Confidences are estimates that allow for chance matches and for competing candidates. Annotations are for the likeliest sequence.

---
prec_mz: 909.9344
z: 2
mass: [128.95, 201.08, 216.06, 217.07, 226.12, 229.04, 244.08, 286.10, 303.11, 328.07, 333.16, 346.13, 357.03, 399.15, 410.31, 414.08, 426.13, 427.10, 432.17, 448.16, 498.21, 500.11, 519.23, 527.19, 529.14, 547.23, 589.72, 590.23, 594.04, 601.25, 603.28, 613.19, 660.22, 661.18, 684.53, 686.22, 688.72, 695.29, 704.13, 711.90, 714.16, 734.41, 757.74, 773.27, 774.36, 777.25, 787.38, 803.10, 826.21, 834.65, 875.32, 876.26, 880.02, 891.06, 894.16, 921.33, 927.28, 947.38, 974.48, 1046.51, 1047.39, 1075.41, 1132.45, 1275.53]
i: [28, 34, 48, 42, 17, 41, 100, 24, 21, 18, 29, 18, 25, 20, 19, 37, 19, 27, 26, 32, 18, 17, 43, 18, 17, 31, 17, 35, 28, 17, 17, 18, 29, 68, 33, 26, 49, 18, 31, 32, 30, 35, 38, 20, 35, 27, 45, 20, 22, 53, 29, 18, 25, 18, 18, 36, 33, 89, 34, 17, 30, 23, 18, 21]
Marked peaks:
333.16	y3 +GEK
448.16	y4 +D
519.23	y5 +A
590.23	y6 +A
661.18	y7 +A
774.36	y8 +I
875.32	y9 +T
974.48	y10 +V
1075.41	y11 +T
1132.45	y12 +G
229.04	b2 +ID
201.08	a2
876.26	y9 iso1
Possible identities:
1. IDIDDDGTVTIAAADGEK (confidence 0.99)
Modified residues: none | Elemental formula: C75H123N19O33 | Protein's organism: Trichodesmium erythraeum | Observed mass: 1817.854 Da

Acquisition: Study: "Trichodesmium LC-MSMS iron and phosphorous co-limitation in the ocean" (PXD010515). The sample analysed here came from Trichodesmium erythraeum IMS101. Recorded for this sample: strain: IMS101. The proteins had been digested by trypsin. Instrument used: Orbitrap Fusion. Fragment m/z values are accurate only to about 0.5.